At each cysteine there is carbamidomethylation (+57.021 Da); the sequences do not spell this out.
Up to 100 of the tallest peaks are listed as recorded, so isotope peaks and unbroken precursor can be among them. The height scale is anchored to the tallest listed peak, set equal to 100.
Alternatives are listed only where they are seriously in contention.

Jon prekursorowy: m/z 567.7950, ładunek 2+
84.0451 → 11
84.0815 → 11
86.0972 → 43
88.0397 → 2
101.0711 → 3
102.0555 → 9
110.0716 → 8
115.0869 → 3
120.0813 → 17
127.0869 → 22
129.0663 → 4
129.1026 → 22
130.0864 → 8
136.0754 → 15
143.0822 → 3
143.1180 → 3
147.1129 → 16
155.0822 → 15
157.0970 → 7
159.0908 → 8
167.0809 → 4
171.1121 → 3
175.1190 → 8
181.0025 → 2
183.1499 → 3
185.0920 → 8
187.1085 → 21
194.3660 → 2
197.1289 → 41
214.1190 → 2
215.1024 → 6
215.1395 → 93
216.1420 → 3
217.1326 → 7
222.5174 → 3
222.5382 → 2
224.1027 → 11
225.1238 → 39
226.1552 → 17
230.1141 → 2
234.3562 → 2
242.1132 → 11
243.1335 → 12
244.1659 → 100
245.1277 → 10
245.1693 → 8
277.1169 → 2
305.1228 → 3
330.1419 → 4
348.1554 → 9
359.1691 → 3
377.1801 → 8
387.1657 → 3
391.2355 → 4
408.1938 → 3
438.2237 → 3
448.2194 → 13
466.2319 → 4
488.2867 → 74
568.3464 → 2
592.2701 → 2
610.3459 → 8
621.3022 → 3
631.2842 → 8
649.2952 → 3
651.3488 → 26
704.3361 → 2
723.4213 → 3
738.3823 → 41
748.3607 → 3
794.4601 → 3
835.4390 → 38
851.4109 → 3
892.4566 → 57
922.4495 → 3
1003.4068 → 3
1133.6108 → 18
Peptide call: ELGPSYPFPK, 0.99
Formula: C55H79N11O15 | Explained intensity: 77% | Backbone bonds with an ion: 8 of 9 | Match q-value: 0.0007 | Termini: one end was not made by the enzyme
Fragment matches:
147.11 y1 +K
244.17 y2 +P
391.24 y3 +F
488.29 y4 +P
651.35 y5 +Y
738.38 y6 +S
835.44 y7 +P
892.46 y8 +G
243.13 b2 +EL
129.10 y1-18
130.09 y1-17
226.16 y2-18
225.12 b2-18
466.23 b5-18
102.06 a1
215.14 a2
127.09 int GP-28
143.12 int LG-28
155.08 int GP
157.10 int PS-28
167.08 int PS-18
171.11 int LG
185.09 int PS
217.13 int PF-28
224.10 int GPS-18
242.11 int GPS
245.13 int PF
348.16 int PSY
408.19 int YPF
84.05 Imm-E-18
84.08 Imm-K-17
86.10 Imm-L/I
120.08 Imm-F
136.08 Imm-Y
216.14 a2 M+1
245.17 y2 M+1

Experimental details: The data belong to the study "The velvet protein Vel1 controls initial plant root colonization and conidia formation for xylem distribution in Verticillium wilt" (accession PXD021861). Sample source (organism): Verticillium dahliae JR2. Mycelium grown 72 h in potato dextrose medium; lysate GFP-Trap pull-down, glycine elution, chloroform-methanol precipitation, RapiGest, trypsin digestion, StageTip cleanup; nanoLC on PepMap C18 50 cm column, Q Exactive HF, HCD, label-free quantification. Recorded for this sample: strain: JR2; material: mycelium; medium: potato dextrose medium; time: 72 h growth; extract: GFP-Trap affinity pull-down. The digestion used trypsin. Instrument = Q Exactive HF. The software merged each recognised isotope cluster into one peak at charge 1.